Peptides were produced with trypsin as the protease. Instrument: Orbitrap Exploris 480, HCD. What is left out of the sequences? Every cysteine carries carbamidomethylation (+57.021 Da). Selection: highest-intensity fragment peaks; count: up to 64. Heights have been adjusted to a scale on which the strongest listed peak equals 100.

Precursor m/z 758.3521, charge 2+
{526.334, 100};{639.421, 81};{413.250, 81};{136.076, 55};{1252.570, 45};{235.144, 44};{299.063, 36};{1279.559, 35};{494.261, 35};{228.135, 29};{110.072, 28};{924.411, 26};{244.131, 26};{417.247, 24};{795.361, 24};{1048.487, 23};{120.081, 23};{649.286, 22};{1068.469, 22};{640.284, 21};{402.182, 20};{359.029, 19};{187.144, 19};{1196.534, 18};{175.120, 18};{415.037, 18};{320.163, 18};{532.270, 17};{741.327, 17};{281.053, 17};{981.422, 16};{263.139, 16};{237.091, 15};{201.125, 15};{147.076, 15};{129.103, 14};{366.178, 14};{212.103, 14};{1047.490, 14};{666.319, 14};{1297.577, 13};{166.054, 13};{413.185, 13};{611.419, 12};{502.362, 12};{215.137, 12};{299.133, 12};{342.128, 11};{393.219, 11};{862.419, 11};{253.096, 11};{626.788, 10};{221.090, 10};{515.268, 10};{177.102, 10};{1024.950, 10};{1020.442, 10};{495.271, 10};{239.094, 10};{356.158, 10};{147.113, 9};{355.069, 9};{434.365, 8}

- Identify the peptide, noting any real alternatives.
  HDLSVNEEGSQTIS
How sure: almost certain

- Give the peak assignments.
  110.072 = H immonium | 201.125 = y2-H2O | 253.096 = b2 | 366.178 = b3 | 640.284 = b12-H2O++ | 649.286 = b12++ | 666.319 = b6 | 795.361 = b7 | 924.411 = b8 | 981.422 = b9 | 1068.469 = b10 | 1196.534 = b11 | 1279.559 = b12-H2O | 1297.577 = b12